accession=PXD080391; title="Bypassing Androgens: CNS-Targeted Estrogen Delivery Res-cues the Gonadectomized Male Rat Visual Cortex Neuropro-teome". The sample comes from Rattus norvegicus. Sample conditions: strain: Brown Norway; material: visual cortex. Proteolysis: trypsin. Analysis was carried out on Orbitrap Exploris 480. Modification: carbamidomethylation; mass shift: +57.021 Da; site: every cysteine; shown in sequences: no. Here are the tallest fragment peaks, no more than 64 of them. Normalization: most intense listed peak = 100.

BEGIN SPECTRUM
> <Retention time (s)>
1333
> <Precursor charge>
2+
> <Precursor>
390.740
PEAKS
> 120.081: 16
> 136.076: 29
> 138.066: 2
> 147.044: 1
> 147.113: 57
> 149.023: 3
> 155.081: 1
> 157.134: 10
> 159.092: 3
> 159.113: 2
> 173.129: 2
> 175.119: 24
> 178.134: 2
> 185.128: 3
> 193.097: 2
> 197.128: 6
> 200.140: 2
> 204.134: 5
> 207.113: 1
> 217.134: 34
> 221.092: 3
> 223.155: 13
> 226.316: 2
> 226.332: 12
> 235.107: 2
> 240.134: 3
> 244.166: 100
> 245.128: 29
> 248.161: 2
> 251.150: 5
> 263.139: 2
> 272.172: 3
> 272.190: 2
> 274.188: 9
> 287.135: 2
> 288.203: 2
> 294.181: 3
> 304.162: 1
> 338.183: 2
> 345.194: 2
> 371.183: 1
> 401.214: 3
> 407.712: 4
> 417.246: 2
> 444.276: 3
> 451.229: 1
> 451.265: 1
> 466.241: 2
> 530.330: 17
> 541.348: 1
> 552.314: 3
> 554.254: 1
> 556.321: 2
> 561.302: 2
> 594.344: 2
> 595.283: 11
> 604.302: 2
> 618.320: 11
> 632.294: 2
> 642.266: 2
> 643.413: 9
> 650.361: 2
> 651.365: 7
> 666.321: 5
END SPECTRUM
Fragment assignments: 147.113 y1, 223.155 a2, 251.150 b2, 417.246 y4, 530.330 y5, 643.413 y6
Rank 1: HILVGNK [95%]
Modified residues: none | Calculated monoisotopic mass: 779.4654 Da | Intensity explained: 20% | Bond coverage: 4 of 6 | Species: Rattus norvegicus | Order not shown by the fragments: V4-N6